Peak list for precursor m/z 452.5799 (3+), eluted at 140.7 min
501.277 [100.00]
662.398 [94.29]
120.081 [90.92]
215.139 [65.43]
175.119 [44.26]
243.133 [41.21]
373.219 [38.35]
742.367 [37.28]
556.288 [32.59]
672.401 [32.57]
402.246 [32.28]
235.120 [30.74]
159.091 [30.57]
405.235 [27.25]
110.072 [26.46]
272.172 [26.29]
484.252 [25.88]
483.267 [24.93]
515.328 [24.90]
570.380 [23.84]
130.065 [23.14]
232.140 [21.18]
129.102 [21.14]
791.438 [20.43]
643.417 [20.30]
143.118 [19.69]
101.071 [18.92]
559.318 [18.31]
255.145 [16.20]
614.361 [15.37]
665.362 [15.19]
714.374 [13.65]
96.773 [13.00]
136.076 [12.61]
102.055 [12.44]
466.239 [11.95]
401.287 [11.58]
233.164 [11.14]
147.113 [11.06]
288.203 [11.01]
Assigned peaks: 175.12: y1; 272.17: y2; 373.22: y3; 501.28: y4; 614.36: y5; 556.29: b5; 742.37: b6; 255.15: y2-NH3; 483.27: y4-H2O; 484.25: y4-NH3; 714.37: a6; 101.07: Q immonium; 110.07: H immonium; 120.08: F immonium; 159.09: W immonium
Candidate: FSHLAWIQTPR
Confidence: firm
Calculated mass: 1354.7146 Da | Precursor mass error: +2.4 ppm | Intensity explained: 46% | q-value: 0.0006 | Observed mass: 1354.718 Da | Cleavage: one end was not made by the enzyme | Residues the ladder does not order: F1-A5

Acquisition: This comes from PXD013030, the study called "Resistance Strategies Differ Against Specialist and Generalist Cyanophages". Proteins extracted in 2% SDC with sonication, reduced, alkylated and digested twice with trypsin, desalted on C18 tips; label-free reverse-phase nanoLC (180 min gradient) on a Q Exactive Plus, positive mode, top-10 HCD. Recorded for this sample: organism: Synechococcus; treatment: cyanophage infection. Proteolytic enzyme: trypsin. For these spectra the fragmentation method was HCD.